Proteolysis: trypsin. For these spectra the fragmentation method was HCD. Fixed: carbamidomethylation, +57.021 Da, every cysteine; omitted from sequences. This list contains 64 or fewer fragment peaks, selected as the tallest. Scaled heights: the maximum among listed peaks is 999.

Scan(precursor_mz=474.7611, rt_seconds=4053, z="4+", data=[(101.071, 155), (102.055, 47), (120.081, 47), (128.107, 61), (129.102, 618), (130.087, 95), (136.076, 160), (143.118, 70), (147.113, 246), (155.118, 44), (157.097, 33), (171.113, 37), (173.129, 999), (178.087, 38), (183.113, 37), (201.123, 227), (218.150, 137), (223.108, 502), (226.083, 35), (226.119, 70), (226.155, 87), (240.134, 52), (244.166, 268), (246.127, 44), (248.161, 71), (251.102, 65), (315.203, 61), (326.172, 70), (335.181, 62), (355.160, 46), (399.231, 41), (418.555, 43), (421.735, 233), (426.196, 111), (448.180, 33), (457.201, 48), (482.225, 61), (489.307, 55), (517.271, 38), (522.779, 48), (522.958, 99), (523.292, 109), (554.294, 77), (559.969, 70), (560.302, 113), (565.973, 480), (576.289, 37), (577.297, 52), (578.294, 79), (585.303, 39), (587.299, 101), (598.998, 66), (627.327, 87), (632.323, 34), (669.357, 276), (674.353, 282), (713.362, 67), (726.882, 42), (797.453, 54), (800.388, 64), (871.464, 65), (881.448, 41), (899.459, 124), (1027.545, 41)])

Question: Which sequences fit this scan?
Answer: TVEGRELQSVKPQEAPK [confident]

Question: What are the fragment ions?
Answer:
- 173.13: a2+
- 129.10: y1-H2O+
- 565.97: y15+++
- 669.36: y6+
- 244.17: y2+
- 147.11: y1+
- 201.12: b2+
- 101.07: imm(Q)
- 426.20: int. PQEA
- 523.29: y14+++ isotope
- 522.96: y14+++
- 130.09: y1-NH3+
- 226.16: y2-H2O+
- 554.29: y5-H2O+
- 226.12: int. PQ
- 599.00: y16+++
- 335.18: y6++
- 315.20: y3+
- 797.45: y7+
- 102.06: imm(E)
- 355.16: int. PQE
- 399.23: y7++
- 183.11: b2-H2O+

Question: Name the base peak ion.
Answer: m/z 173.129 corresponds to a2+, i.e. the first 2 residues (TV), charge 1+, minus CO.